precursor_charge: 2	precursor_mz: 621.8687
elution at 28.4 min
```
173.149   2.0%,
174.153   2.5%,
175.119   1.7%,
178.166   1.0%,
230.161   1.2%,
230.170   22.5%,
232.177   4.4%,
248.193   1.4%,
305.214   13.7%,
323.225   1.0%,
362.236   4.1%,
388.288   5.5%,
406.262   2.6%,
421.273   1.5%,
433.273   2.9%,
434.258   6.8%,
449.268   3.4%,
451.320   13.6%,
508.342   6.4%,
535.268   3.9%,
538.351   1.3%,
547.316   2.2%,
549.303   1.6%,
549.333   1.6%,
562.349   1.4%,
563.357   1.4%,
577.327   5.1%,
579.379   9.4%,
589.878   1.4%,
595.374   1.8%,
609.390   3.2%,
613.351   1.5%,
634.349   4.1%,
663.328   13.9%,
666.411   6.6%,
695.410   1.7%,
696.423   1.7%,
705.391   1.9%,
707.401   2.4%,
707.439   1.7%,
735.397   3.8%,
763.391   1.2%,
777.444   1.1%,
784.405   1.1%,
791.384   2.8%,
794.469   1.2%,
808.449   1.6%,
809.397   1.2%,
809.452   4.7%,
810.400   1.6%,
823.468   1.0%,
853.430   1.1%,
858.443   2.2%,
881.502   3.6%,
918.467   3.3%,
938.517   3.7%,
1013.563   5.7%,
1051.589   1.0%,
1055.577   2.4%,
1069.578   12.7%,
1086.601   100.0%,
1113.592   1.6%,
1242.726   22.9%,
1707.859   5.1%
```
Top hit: [TMTpro]-GSQGTGK[TMTpro]
P(correct): 0.99
PTMs: a TMTpro tag on the N-terminus and a TMTpro tag on K7
Chemical formula: C40[13C]14H93N11[15N]4O17
Mass error: +0.3 ppm
Protein: ATP-dependent 6-phosphofructokinase, platelet type (Pfkp, Q9WUA3)
Position in protein: 702-708
Organism: Mus musculus
Neutral mass: 1241.723 Da
Order taken from the database: none
Fragment matches:
- 305.214: tag ion
- 362.236: b1
- 421.273: a2
- 449.268: b2
- 451.320: y1
- 508.342: y2
- 549.333: a3
- 577.327: b3
- 609.390: y3
- 613.351: p-17^2+
- 634.349: b4
- 666.411: y4
- 707.401: a5
- 735.397: b5
- 777.444: y5-17
- 794.469: y5
- 881.502: y6
- 1242.726: p

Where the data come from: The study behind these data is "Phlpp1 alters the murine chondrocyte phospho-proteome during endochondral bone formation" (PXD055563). The sample derives from Mus musculus. Recorded for this sample: material: chondrocytes; extract: total protein (unenriched); fraction: 05. Digestion: trypsin. Instrument = Orbitrap Fusion Lumos.